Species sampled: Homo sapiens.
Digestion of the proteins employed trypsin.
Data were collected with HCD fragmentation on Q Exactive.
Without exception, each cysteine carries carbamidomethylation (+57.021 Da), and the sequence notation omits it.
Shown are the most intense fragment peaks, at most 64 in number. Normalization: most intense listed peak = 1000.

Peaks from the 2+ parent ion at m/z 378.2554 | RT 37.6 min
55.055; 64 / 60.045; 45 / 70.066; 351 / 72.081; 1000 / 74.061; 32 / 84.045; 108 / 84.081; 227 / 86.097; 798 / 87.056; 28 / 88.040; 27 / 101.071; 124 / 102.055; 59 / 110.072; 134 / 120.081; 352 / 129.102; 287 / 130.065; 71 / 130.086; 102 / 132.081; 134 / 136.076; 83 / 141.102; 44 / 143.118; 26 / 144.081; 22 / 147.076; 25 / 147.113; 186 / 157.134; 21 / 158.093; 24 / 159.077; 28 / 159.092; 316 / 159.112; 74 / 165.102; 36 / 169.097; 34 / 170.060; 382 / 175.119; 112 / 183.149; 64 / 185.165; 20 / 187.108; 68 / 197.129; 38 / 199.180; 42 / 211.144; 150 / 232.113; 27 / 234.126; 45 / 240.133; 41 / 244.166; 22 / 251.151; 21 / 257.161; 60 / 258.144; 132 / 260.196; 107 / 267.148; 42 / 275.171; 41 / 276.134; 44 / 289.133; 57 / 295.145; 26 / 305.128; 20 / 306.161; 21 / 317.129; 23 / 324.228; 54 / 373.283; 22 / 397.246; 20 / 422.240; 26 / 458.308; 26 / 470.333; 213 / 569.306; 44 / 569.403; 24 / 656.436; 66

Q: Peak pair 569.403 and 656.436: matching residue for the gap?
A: Taking the difference yields 87.033, in agreement with serine (S), residue mass 87.032.

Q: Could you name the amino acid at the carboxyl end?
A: Lysine, symbol K.

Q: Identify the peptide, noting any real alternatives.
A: VSVPLLK
Probability correct: 99%

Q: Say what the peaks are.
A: immonium S (60.05); immonium P (70.07); immonium V (72.08); immonium K-17 (84.08); immonium L/I (86.10); y1-18 (129.10); y1-17 (130.09); y1 (147.11); a2 (159.11); b2-18 (169.10); internal PL-28 (183.15); b2 (187.11); internal VP (197.13); internal PL (211.14); y2 (260.20); internal PLL (324.23); y3 (373.28); internal SVPL (397.25); y4 (470.33); y5 (569.40); y6 (656.44)

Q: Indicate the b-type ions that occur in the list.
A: b2.

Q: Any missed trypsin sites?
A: There are none.

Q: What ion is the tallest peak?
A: m/z 72.081 corresponds to immonium V, i.e. the immonium ion of valine.

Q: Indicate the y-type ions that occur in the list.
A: y1, y2, y3, y4, y5 and y6.